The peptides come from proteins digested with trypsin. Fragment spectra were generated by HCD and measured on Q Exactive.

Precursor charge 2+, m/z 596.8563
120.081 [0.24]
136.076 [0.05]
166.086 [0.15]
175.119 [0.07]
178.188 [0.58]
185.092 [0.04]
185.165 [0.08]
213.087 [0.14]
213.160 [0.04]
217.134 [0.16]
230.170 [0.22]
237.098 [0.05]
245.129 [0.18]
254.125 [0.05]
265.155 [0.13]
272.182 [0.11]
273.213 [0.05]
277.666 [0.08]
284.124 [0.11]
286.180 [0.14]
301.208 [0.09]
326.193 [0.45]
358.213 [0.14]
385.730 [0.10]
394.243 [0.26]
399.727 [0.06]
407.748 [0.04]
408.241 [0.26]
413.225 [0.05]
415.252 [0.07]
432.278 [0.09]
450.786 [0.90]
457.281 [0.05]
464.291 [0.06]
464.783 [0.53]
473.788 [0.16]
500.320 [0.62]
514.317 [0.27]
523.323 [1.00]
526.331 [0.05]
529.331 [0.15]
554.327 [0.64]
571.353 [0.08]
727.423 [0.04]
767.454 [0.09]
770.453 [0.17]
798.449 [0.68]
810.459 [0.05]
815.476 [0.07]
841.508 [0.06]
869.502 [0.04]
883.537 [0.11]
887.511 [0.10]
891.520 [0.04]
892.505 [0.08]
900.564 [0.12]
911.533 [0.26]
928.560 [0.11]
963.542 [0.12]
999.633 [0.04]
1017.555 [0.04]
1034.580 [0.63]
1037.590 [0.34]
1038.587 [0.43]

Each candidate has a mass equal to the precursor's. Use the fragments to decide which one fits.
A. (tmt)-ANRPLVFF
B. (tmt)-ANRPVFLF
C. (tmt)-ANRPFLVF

C

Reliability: firm
What each peak is: 120.08 -> immonium F | 166.09 -> y1 | 230.17 -> whole tag | 265.16 -> y2 | 273.21 -> a1 | 301.21 -> b1 | 326.19 -> b4-NH3^2+ | 358.21 -> int PFL | 399.73 -> b5-NH3^2+ | 408.24 -> b5^2+ | 415.25 -> b2 | 457.28 -> int PFLV | 464.78 -> b6^2+ | 514.32 -> b7^2+ | 554.33 -> b3-NH3 | 571.35 -> b3 | 798.45 -> b5-NH3 | 815.48 -> b5 | 892.51 -> y7 | 900.56 -> a6 | 911.53 -> b6-NH3 | 928.56 -> b6